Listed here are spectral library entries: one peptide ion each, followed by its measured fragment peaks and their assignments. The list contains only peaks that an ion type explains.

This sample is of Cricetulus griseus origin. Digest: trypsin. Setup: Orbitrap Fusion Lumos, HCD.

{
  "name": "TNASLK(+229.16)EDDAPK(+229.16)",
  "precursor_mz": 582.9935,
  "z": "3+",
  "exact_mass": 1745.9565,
  "ions": {"158.092": [7, "int NA-CO"], "186.087": [4, "int NA"], "199.071": [7, "b2-NH3"], "216.098": [49, "b2"], "230.170": [79, "intact tag"], "237.168": [15, "y2++"], "270.108": [6, "b3-NH3"], "287.135": [12, "b3"], "356.157": [6, "b4-H2O"], "357.140": [4, "b4-NH3"], "376.277": [39, "y1"], "471.349": [5, "int LK(+229.16)"], "473.328": [100, "y2"], "487.308": [7, "int K(+229.16)E"], "544.366": [39, "y3"], "558.381": [12, "int SLK(+229.16)"], "602.335": [10, "int K(+229.16)ED"], "629.418": [6, "int ASLK(+229.16)"], "630.864": [16, "y7++"], "659.393": [19, "y4"], "687.407": [10, "y8++"], "715.419": [5, "int LK(+229.16)ED"], "717.361": [13, "int K(+229.16)EDD"], "730.921": [18, "y9++"], "766.440": [11, "y10++"], "774.420": [10, "y5"], "903.462": [9, "y6"]}
}
Estimated confidence: very strong, 99%

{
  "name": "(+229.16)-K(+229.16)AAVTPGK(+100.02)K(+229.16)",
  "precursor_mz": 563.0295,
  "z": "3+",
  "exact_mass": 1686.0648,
  "ions": {"230.170": [85, "intact tag"], "294.218": [18, "b1++"], "329.737": [18, "b2++"], "365.256": [80, "b3++"], "376.277": [21, "y1"], "379.735": [27, "y4++"], "414.789": [64, "b4++"], "456.308": [10, "b5-H2O++"], "465.313": [42, "b5++"], "557.025": [8, "precursor-H2O+++"], "587.429": [15, "b1"], "604.386": [6, "y2"], "661.409": [21, "y3"], "701.509": [6, "a3"], "729.504": [23, "b3"], "758.462": [100, "y4"], "800.577": [7, "a4"], "828.572": [21, "b4"], "859.509": [22, "y5"], "929.620": [22, "b5"], "958.577": [7, "y6"], "1029.616": [6, "y7"]}
}
Estimated confidence: strong, 90%

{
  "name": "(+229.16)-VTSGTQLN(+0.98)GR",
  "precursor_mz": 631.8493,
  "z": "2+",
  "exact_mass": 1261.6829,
  "ions": {"158.092": [10, "y1-NH3"], "175.119": [11, "y1"], "215.114": [8, "y2-NH3"], "230.113": [2, "int TQ"], "230.170": [49, "intact tag"], "232.140": [100, "y2"], "269.124": [2, "int GTQ-H2O"], "287.135": [2, "int GTQ"], "301.244": [18, "a1"], "329.239": [20, "b1"], "330.141": [4, "y3-NH3"], "347.168": [3, "y3"], "357.177": [2, "int QLN(+0.98)"], "430.286": [7, "b2"], "443.225": [3, "y4-NH3"], "460.251": [3, "y4"], "517.318": [7, "b3"], "574.340": [12, "b4"], "588.309": [2, "y5"], "622.843": [4, "precursor-H2O++"], "647.392": [5, "a5"], "657.377": [6, "b5-H2O"], "675.387": [16, "b5"], "689.355": [2, "y6"], "746.380": [6, "y7"], "775.451": [7, "a6"], "785.434": [4, "b6-H2O"], "803.446": [22, "b6"], "833.412": [11, "y8"], "888.538": [2, "a7"], "916.446": [3, "y9-H2O"], "916.530": [6, "b7"], "934.459": [32, "y9"], "1013.547": [2, "b8-H2O"], "1031.558": [31, "b8"]}
}
Estimated confidence: very strong, 99%

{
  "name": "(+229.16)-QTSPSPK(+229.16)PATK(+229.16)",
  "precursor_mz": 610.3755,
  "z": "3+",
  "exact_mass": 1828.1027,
  "ions": {"230.170": [76, "intact tag"], "330.234": [14, "a1"], "358.229": [29, "b1"], "376.276": [16, "y1"], "431.281": [5, "a2"], "455.318": [6, "int PK(+229.16)"], "459.276": [18, "b2"], "477.324": [14, "y2"], "518.314": [8, "a3"], "528.298": [6, "b3-H2O"], "546.309": [31, "b3"], "548.361": [8, "y3"], "550.366": [42, "y6++"], "592.856": [41, "b7++"], "604.372": [7, "precursor-H2O+++"], "627.403": [4, "y4-H2O"], "639.403": [8, "int PSPK(+229.16)"], "642.408": [36, "y8++"], "645.413": [100, "y4"], "676.902": [5, "b9++"], "685.924": [15, "y9++"], "702.398": [10, "a5"], "730.393": [21, "b5"], "736.447": [23, "y10++"], "1002.673": [4, "y5"], "1099.724": [10, "y6"], "1184.704": [4, "b7"], "1283.810": [7, "y8"]}
}
Estimated confidence: very strong, 99%